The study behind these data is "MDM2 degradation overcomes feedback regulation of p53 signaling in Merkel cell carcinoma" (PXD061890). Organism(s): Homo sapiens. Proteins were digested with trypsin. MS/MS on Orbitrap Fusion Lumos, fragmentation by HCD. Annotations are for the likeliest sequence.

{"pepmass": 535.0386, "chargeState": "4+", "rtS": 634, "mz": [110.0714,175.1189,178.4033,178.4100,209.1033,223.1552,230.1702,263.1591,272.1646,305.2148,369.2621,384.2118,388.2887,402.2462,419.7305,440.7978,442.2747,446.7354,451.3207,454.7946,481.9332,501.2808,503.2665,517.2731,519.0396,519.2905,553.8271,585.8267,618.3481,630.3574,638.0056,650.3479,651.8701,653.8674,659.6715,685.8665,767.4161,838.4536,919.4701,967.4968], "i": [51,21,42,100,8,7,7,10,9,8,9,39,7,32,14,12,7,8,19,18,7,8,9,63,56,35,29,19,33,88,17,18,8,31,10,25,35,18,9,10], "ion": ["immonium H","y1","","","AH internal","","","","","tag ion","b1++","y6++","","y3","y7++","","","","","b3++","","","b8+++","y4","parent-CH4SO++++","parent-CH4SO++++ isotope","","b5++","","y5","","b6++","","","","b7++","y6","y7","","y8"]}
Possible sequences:
#1 [TMTpro]-K[TMTpro]GNM[Oxidation]DEAHIDQVR, 99%
Modified residues: a TMTpro tag on the N-terminus, a TMTpro tag on K1 and oxidation on M4
Precursor mass error: +0.5 ppm
Share of listed intensity explained: 60%
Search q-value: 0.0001
Source protein: Lysine-rich nucleolar protein 1 (KNOP1, Q1ED39)
Protein positions: 319-331
Organism: Homo sapiens
Precursor neutral mass: 2136.125 Da
Residues whose order the peaks leave open: G2-N3, M4-D5, Q11-V12